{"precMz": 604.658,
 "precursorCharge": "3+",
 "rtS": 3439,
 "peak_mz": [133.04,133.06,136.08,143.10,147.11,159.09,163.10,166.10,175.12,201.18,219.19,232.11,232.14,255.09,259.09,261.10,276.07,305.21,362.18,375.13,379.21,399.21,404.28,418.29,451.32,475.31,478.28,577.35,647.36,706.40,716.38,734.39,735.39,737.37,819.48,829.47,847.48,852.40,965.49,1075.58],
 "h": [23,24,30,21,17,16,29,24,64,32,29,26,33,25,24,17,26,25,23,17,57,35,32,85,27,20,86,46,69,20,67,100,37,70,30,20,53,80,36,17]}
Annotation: b5 = 734.39, y4 = 478.28, b1 = 418.29, y7 = 852.40, y6 = 737.37, b4 = 647.36, b5-H2O = 716.38, y1 = 175.12, y3 = 379.21, b6 = 847.48, y5 = 577.35, y8 = 965.49, y2 = 232.14, a6 = 819.48, internal DC(cam) = 276.07, tag ion = 305.21, immonium C(cam) = 133.04, y3-NH3 = 362.18, b6-H2O = 829.47, b2 = 475.31, a5 = 706.40, internal DC(cam)V = 375.13, b8 = 1075.58
Rank 1: (itraq8)-LGGN(deam)SLLDC(cam)VVFGR (confidence 98%)
Formula: C72[13C]7H130N21[15N]O24S
Theoretical neutral mass: 1810.9554 Da
Matched intensity: 71%
Bonds covered: 12 of 13
Order taken from the database: G3-N4

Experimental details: Sample origin: Prorocentrum donghaiense. Sample conditions: material: cells; medium: K medium in filtered seawater (30 psu); itraq mix: 19, 22, 25 and 28 °C, two biological replicates each. The digesting enzyme was trypsin. Spectra from Q Exactive, fragmentation method HCD.